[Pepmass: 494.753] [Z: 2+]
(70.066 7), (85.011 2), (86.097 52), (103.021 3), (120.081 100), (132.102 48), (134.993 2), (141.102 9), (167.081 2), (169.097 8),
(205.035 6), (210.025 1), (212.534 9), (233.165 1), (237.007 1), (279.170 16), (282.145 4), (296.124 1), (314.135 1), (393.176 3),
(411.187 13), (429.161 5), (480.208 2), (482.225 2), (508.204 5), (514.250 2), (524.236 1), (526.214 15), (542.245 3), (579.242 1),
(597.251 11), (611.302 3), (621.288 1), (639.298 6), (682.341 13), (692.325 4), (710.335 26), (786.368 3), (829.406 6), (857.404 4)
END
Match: APPSEDLFL
Confidence in the match: 0.99
Alternatives: none
Intensity explained: 88%; Backbone bonds with an ion: 5 of 8; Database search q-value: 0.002; Observed mass: 987.491 Da; Specificity: one end was not made by the enzyme; Residues whose order the peaks leave open: A1-P2, P3-E5
Ion assignments: 70.07 P immonium | 86.10 L/I immonium | 120.08 F immonium | 132.10 y1 | 141.10 a2 | 169.10 b2 | 279.17 y2 | 282.15 int(PPS) | 296.12 int(PSE-H2O) | 314.14 int(PSE) | 411.19 int(PPSE) | 429.16 int(PSED) | 482.23 b5 | 526.21 int(PPSED) | 542.25 int(PSEDL) | 579.24 b6-H2O | 597.25 b6 | 639.30 int(PPSEDL) | 682.34 a7 | 692.33 b7-H2O | 710.34 b7 | 829.41 a8 | 857.40 b8

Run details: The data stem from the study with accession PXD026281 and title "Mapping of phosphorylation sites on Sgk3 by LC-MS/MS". The sample material stems from Homo sapiens. Affinity- and ion-exchange-purified Sgk3 was reduced, alkylated with iodoacetamide, digested with GluC in urea/ammonium bicarbonate, and desalted on C18 stagetips. Nano-LC on a C18 column with a 60 min gradient, then data-dependent HCD on a Q Exactive HF or HF-X. Recorded for this sample: strain: Sf9 insect cells (expression host); material: purified recombinant Sgk3 protein; extract: GluC digest. Proteolytic enzyme: Glu-C. Peaks come from MaxQuant's processed lists, in which most multiply charged fragments are given as 1+.